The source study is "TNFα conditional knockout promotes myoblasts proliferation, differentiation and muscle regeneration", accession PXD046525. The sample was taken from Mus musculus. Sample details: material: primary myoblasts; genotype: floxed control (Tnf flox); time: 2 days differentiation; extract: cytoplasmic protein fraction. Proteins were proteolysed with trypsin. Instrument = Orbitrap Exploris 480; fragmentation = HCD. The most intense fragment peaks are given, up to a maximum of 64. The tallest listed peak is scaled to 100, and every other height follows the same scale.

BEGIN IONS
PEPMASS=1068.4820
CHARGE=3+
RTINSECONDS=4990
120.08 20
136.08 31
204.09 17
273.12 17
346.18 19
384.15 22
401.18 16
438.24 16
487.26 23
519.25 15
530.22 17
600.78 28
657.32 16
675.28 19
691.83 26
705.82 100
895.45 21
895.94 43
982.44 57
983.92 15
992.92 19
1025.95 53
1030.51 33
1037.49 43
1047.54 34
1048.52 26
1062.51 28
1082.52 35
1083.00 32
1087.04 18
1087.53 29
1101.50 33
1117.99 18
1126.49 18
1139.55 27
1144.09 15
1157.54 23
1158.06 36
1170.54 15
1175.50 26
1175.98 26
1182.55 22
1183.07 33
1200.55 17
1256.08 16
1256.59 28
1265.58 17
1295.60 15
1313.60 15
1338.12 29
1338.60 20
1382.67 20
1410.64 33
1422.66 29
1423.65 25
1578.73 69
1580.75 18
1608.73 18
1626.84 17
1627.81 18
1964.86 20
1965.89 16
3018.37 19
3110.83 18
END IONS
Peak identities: 438.24 [y4] | 1047.54 [y9] | 1422.66 [y13] | 1608.73 [y14 +W] | 982.44 [y17^2+ +PEE] | 1025.95 [y18^2+ +S] | 1082.52 [y19^2+ +I] | 1182.55 [y21^2+ +SI] | 1256.08 [y22^2+ +F] | 530.22 [b5] | 1030.51 [y9-NH3] | 384.15 [b4-H2O] | 675.28 [b6-H2O] | 273.12 [internal SGQ] | 401.18 [internal SGQQ] | 120.08 [Imm-F] | 136.08 [Imm-Y] | 1256.59 [y22^2+ M+1]
Assignment: ESGQQYFSIISPEEWGTGC[+57.0215]PHDFLGAYK [90%]
Monoisotopic mass: 3202.4342 Da
Mass error: -3.1 ppm
Explained intensity: 29%
Bonds covered: 10 of 27
Neutral mass: 3202.424 Da
Stretches of unproven order: E1-Q5, S8-I9, P12-E14, G16-C19, P20-L24, G25-K28
Apparently also in the isolation window: HLDTEVNEVYISLLPAPPDPEEEEEIAR/3 at m/z 1068.86, with 1037.49 [b9] | 1101.50 [y9] | 1200.55 [b10] | 1410.64 [y12] | 1578.73 [y14] | 1626.84 [b14]